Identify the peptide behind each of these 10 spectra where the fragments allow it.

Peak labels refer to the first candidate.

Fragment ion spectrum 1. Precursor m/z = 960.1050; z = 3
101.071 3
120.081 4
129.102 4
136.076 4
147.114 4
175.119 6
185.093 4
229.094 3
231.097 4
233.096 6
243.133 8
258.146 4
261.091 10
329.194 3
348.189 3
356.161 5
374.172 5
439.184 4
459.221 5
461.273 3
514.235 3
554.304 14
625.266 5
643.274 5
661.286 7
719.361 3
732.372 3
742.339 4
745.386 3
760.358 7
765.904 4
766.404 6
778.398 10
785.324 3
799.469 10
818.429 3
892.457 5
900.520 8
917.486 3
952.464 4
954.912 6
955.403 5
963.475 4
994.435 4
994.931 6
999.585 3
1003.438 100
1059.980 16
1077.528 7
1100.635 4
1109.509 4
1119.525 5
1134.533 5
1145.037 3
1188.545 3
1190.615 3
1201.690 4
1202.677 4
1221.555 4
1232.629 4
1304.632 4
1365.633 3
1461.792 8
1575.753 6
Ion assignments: [(329.194, "y3"), (1134.533, "y12"), (1221.555, "y13"), (954.912, "y19++"), (1003.438, "y20++"), (1059.980, "y21++"), (1109.509, "y22++"), (1145.037, "y23++"), (1188.545, "y24++"), (261.091, "b2"), (374.172, "b3"), (661.286, "b6"), (760.358, "b7"), (994.435, "y20-H2O++"), (994.931, "y20-NH3++"), (356.161, "b3-H2O"), (643.274, "b6-H2O"), (742.339, "b7-H2O"), (233.096, "a2"), (185.093, "int. PS"), (243.133, "int. LE"), (258.146, "int. SAV"), (439.184, "int. PPED"), (101.071, "immonium Q")]
Ranked matches:
1. EMLESAVLPPEDMSQSGPSGSHPQ[Deamidated]GPRG: strong
Calculated monoisotopic mass: 2877.2909 Da
Protein: Ribosomal RNA processing protein 1 homolog B (RRP1B, Q14684)

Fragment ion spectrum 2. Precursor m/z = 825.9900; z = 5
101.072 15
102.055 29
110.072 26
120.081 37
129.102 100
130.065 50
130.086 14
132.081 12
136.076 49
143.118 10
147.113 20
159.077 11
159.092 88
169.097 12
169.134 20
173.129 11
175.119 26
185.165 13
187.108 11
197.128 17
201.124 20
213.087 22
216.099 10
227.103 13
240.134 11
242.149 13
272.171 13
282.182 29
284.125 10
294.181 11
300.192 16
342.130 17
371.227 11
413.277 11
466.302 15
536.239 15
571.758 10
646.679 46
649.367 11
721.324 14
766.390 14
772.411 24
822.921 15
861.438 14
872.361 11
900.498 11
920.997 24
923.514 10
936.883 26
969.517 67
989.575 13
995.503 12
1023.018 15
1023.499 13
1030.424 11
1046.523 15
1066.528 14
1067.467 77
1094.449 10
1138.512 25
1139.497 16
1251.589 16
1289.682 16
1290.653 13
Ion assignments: [(175.119, "y1"), (272.171, "y2"), (772.411, "y6"), (900.498, "y7"), (1289.682, "y10"), (766.390, "y12++"), (822.921, "y13++"), (920.997, "y15++"), (969.517, "y16++"), (646.679, "y16+++"), (213.087, "b2"), (284.125, "b3"), (872.361, "b15++"), (936.883, "b16++"), (1094.449, "b18++"), (294.181, "int. PPV"), (342.130, "int. PED"), (649.367, "int. PPVIQN"), (101.072, "immonium Q"), (102.055, "immonium E"), (136.076, "immonium Y"), (159.092, "immonium W")]
Ranked matches:
1. PDAKKPEDWDEEMDGEWEPPVIQNPEYKGEWKPR via the M+1 peak: strong
Calculated monoisotopic mass: 4123.8898 Da
Protein: Calreticulin (CALR, P27797)

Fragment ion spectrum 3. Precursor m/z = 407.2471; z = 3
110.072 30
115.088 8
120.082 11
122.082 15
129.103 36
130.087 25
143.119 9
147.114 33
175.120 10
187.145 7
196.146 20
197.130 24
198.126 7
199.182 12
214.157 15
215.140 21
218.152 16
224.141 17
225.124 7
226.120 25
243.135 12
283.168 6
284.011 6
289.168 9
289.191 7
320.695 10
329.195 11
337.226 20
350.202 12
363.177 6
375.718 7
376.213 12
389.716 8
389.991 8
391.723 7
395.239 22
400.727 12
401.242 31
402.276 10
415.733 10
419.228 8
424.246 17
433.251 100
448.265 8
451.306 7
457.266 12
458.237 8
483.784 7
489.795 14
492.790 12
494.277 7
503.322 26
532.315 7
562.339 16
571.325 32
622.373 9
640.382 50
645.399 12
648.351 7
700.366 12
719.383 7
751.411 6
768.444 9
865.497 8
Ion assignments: [(147.114, "y1"), (218.152, "y2"), (289.191, "y3"), (402.276, "y4"), (503.322, "y5"), (640.382, "y6"), (320.695, "y6++"), (768.444, "y7"), (865.497, "y8"), (433.251, "y8++"), (289.168, "y8+++"), (489.795, "y9++"), (129.103, "y1-H2O"), (130.087, "y1-NH3"), (622.373, "y6-H2O"), (751.411, "y7-NH3"), (375.718, "y7-H2O++"), (376.213, "y7-NH3++"), (424.246, "y8-H2O++"), (224.141, "b2-H2O"), (225.124, "b2-NH3"), (337.226, "b3-H2O"), (562.339, "b5-H2O"), (350.202, "b6-H2O++"), (400.727, "b7-H2O++"), (457.266, "b8-H2O++"), (492.790, "b9-H2O++"), (214.157, "a2"), (401.242, "p-H2O+++"), (187.145, "int. TL-CO"), (197.130, "int. TL-H2O"), (198.126, "int. PQ-CO"), (215.140, "int. TL"), (226.120, "int. PQ"), (648.351, "int. PQHTLA"), (110.072, "immonium H")]
Ranked matches:
1. QLLPQHTLAAK: very strong
Calculated monoisotopic mass: 1218.7085 Da
Protein: Tigger transposable element-derived protein 6 (TIGD6, Q17RP2)

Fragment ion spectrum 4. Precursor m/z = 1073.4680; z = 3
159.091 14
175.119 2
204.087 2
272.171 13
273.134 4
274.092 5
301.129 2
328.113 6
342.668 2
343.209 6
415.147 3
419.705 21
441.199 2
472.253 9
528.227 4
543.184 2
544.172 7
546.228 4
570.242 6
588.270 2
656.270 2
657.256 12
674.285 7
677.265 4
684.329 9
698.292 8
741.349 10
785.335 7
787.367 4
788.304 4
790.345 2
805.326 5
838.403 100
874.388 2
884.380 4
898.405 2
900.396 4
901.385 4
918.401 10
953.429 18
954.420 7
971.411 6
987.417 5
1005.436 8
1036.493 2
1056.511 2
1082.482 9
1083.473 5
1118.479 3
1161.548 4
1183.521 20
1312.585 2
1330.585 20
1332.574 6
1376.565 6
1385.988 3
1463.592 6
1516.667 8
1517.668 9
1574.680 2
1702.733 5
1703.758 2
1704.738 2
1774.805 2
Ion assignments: [(175.119, "y1"), (272.171, "y2"), (343.209, "y3"), (472.253, "y4"), (684.329, "y6"), (342.668, "y6++"), (741.349, "y7"), (838.403, "y8"), (419.705, "y8++"), (953.429, "y9"), (1082.482, "y10"), (1183.521, "y11"), (1330.585, "y12"), (1516.667, "y13"), (674.285, "b6"), (805.326, "b7"), (918.401, "b8"), (1005.436, "b9"), (1574.680, "b14"), (1702.733, "b15"), (1312.585, "y12-H2O"), (543.184, "b5-H2O"), (544.172, "b5-NH3"), (656.270, "b6-H2O"), (657.256, "b6-NH3"), (788.304, "b7-NH3"), (900.396, "b8-H2O"), (901.385, "b8-NH3"), (987.417, "b9-H2O"), (328.113, "int. PDD"), (415.147, "int. SPDD"), (441.199, "int. PDDI"), (570.242, "int. PDDIE"), (159.091, "immonium W"), (1517.668, "y13 isotope")]
Ranked matches:
1. QAMDDLMLSPDDIEQWFTEDPGPDEAPR: very strong
Calculated monoisotopic mass: 3217.3856 Da
Protein: Cellular tumor antigen p53 (TP53, P04637)

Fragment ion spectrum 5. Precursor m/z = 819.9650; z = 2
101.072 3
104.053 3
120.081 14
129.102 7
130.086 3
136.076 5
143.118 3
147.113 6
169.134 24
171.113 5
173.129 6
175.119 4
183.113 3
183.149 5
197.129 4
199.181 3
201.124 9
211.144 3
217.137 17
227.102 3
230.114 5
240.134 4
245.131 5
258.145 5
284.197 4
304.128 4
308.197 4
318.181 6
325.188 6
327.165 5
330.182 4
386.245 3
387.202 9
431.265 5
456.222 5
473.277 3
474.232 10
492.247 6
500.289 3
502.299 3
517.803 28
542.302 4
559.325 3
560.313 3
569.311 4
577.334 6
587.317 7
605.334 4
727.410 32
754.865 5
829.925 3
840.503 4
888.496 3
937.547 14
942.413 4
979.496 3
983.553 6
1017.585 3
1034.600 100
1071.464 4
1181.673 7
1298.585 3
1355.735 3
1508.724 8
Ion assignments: [(147.113, "y1"), (431.265, "y4"), (502.299, "y5"), (727.410, "y8"), (937.547, "y10"), (1034.600, "y11"), (517.803, "y11++"), (1181.673, "y12"), (1355.735, "y14"), (171.113, "b2"), (284.197, "b3"), (605.334, "b6"), (129.102, "y1-H2O"), (130.086, "y1-NH3"), (587.317, "b6-H2O"), (143.118, "a2"), (577.334, "a6"), (173.129, "int. LS-CO"), (183.113, "int. LS-H2O"), (183.149, "int. PL-CO"), (201.124, "int. LS"), (211.144, "int. PL"), (240.134, "int. GLS-H2O"), (245.131, "int. FP"), (258.145, "int. GLS"), (308.197, "int. PPL"), (120.081, "immonium F")]
Ranked matches:
1. LGLSSFPPLPGAAGNLK: very strong
Calculated monoisotopic mass: 1637.9141 Da
Protein: La-related protein 4B (LARP4B, Q92615)

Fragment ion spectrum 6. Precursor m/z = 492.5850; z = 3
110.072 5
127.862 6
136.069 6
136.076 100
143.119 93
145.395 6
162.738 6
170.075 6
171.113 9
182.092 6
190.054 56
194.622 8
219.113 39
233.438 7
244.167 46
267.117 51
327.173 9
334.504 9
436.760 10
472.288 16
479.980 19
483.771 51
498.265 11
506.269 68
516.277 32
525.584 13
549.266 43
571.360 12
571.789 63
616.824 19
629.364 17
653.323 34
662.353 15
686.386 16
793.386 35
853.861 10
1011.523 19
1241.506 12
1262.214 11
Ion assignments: [(244.167, "y2"), (516.277, "y5"), (629.364, "y6"), (1011.523, "y10"), (506.269, "y10++"), (571.789, "y11++"), (653.323, "y12++"), (171.113, "b2"), (498.265, "y5-H2O"), (143.119, "a2"), (110.072, "immonium H"), (136.076, "immonium Y")]
Ranked matches:
1. GLYMSASHIASNPK: strong
Calculated monoisotopic mass: 1474.7238 Da
Protein: ER membrane protein complex subunit 2 (EMC2, Q15006)

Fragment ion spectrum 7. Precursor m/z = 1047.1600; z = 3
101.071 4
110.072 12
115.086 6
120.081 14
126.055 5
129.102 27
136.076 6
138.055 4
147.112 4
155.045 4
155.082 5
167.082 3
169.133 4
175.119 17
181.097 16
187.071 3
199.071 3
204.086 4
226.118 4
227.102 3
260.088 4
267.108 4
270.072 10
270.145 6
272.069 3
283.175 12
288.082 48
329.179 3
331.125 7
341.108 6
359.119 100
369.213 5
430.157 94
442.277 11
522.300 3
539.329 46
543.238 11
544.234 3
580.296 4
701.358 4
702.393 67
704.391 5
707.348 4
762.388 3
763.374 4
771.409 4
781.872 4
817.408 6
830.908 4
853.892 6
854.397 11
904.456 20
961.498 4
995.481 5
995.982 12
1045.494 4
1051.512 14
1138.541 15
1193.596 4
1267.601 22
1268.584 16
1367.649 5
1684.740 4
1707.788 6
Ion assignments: [(175.119, "y1"), (442.277, "y4"), (539.329, "y5"), (702.393, "y6"), (817.408, "y7"), (904.456, "y8"), (1051.512, "y9"), (1138.541, "y10"), (1267.601, "y11"), (522.300, "y5-NH3"), (1367.649, "y25-H2O++"), (260.088, "int. SGD"), (283.175, "int. PGK"), (331.125, "int. SGDA"), (120.081, "immonium F"), (136.076, "immonium Y")]
Ranked matches:
1. KSGDAAIVDM[Oxidation]VPGKPMC[Carbamidomethyl]VESFSDYPPLGR: weak
2. KSGDAAIVDMVPGKPM[Oxidation]C[Carbamidomethyl]VESFSDYPPLGR: weak
The fragments leave the site open.

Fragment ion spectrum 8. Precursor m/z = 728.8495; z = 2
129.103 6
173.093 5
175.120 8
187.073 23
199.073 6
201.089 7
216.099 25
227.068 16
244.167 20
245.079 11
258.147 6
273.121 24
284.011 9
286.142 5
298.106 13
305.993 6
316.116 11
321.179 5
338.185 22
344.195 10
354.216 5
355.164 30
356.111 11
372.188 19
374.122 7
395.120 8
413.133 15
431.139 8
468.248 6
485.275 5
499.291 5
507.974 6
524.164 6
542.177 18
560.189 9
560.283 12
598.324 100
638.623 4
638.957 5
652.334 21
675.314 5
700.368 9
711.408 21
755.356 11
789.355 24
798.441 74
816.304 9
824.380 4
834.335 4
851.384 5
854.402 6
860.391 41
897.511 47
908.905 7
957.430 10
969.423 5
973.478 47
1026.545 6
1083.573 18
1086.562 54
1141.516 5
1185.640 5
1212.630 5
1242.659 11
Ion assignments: [(244.167, "y2"), (598.324, "y5"), (711.408, "y6"), (798.441, "y7"), (897.511, "y8"), (1026.545, "y9"), (1083.573, "y10"), (1212.630, "y11"), (245.079, "b2"), (374.122, "b3"), (560.189, "b5"), (129.103, "y1-H2O"), (354.216, "y3-H2O"), (227.068, "b2-H2O"), (356.111, "b3-H2O"), (413.133, "b4-H2O"), (542.177, "b5-H2O"), (286.142, "int. GEV"), (298.106, "int. EGE-H2O"), (316.116, "int. EGE"), (355.164, "int. PEQ"), (468.248, "int. LPEQ")]
Ranked matches:
1. EDEGEVSLPEQPK: very strong
Calculated monoisotopic mass: 1455.6729 Da
Protein: Tigger transposable element-derived protein 6 (TIGD6, Q17RP2)

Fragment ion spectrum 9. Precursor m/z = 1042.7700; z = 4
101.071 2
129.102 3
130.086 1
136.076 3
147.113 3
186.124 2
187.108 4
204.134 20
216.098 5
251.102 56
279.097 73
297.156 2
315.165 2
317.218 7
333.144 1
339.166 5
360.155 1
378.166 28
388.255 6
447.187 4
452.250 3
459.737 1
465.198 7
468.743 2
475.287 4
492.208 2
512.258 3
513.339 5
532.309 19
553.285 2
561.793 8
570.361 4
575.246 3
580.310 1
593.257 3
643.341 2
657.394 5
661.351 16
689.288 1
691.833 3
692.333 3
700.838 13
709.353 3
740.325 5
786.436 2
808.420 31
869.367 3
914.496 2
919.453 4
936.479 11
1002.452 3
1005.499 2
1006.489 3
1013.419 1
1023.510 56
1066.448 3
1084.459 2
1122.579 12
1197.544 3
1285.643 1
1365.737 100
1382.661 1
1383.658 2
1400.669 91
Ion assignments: [(147.113, "y1"), (204.134, "y2"), (317.218, "y3"), (388.255, "y4"), (475.287, "y5"), (532.309, "y6"), (661.351, "y7"), (808.420, "y8"), (936.479, "y9"), (468.743, "y9++"), (1023.510, "y10"), (512.258, "y10++"), (1122.579, "y11"), (561.793, "y11++"), (1285.643, "y12"), (1400.669, "y13"), (700.838, "y13++"), (129.102, "y1-H2O"), (130.086, "y1-NH3"), (186.124, "y2-H2O"), (187.108, "y2-NH3"), (643.341, "y7-H2O"), (919.453, "y9-NH3"), (459.737, "y9-H2O++"), (1005.499, "y10-H2O"), (1006.489, "y10-NH3"), (553.285, "y11-NH3++"), (1382.661, "y13-H2O"), (691.833, "y13-H2O++"), (251.102, "b2-NH3"), (216.098, "int. QS"), (279.097, "int. DY"), (297.156, "int. VSQ-H2O"), (315.165, "int. VSQ"), (378.166, "int. YVD"), (465.198, "int. DYVS"), (492.208, "int. SQFE"), (101.071, "immonium Q"), (136.076, "immonium Y"), (692.333, "y13-H2O++ isotope"), (1383.658, "y13-H2O isotope")]
Ranked matches:
1. [Acetyl]-PQSPWDRVKDLATVYVDVLKDSGRDYVSQFEGSALGK: strong
Calculated monoisotopic mass: 4167.0913 Da
Protein: Apolipoprotein A-I (APOA1, P02647)

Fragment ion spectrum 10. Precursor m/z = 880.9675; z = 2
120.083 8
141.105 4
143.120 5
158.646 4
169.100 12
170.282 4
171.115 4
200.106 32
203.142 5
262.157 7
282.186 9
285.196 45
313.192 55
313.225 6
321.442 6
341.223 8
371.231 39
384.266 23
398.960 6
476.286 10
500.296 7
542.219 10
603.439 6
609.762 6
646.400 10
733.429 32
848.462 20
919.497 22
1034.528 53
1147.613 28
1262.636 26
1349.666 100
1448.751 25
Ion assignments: [(262.157, "y2"), (476.286, "y4"), (646.400, "y6"), (733.429, "y7"), (848.462, "y8"), (919.497, "y9"), (1034.528, "y10"), (1147.613, "y11"), (1262.636, "y12"), (1349.666, "y13"), (1448.751, "y14"), (200.106, "b3"), (313.192, "b4"), (285.196, "a4"), (143.120, "int. GL-CO"), (171.115, "int. GL"), (341.223, "int. AGLV")]
Ranked matches:
1. AAGLVSDLDADSGLTLSR: strong
Calculated monoisotopic mass: 1759.8952 Da

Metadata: Species sampled: Homo sapiens. Fragmentation was carried out by HCD.